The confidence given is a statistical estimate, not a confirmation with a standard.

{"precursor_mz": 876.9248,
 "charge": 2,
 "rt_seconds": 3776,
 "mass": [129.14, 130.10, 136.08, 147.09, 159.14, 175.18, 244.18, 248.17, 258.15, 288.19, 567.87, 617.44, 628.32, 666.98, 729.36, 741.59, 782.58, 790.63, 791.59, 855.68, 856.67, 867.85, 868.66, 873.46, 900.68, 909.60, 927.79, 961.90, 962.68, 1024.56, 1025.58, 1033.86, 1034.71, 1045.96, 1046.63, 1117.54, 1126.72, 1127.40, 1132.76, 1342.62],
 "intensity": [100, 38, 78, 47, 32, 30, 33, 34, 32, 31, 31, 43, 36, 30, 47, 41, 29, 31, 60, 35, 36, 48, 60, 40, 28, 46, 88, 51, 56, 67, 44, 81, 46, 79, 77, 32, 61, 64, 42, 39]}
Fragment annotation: 147.09 y1 +K; 248.17 y2 +T; 729.36 y7; 909.60 b9; 1024.56 b10 +D; 1342.62 b14; 129.14 y1-H2O; 782.58 a8 or y15-H2O^2; 867.85 parent-H2O^2; 136.08 immonium Y; 1025.58 b10 isotope
Best hit: [+42.0106]-AGRLPACVVDCGTGYTK
Posterior probability: 0.90
Elemental formula: C74H121N21O24S2
Theoretical neutral mass: 1751.8335 Da
Precursor error: +0.9 ppm
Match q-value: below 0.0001
From protein: Actin-related protein 3 (Actr3, Q99JY9)
Residues: 2-18
Precursor neutral mass: 1751.835 Da

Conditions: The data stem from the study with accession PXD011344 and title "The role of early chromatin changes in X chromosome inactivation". In terms of species, the sample is from Mus musculus. Recorded for this sample: strain: TX1072 female embryonic stem cell line or derived clone; material: embryonic stem cell nuclear extract; extract: anti-FLAG immunoprecipitation, on-bead digest. Protease for the digest: trypsin. Instrument used: Orbitrap Fusion. Fragmentation used: HCD. MS2 resolution: low (0.5 m/z tolerance).